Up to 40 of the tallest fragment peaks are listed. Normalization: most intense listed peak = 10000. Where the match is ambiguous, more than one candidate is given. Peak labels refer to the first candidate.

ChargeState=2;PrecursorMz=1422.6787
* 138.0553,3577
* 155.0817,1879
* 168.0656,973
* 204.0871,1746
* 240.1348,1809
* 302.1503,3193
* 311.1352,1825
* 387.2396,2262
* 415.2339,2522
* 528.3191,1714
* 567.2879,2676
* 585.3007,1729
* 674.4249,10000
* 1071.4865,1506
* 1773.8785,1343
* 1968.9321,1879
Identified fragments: [(674.4249, "y6"), (302.1503, "internal PGF"), (567.2879, "b5-H2O"), (415.2339, "internal PGFL"), (155.0817, "internal PG"), (311.1352, "b3-H2O"), (585.3007, "b5"), (528.3191, "internal PGFLL"), (1071.4865, "b9"), (1773.8785, "y15")]
Candidate sequences:
  EAQKQEYGHSEVVEC[Carbamidomethyl]VC[Carbamidomethyl]HPGFLLK (60%)
Precursor neutral mass: 2843.343 Da

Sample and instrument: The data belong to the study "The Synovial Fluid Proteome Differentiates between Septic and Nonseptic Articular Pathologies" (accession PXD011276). The material is from Equus caballus. The sample: material: synovial fluid; health: osteoarthritis; extract: ProteoMiner low-abundance protein enrichment, on-bead tryptic digest. The proteins were cleaved with trypsin. Instrument = Q Exactive.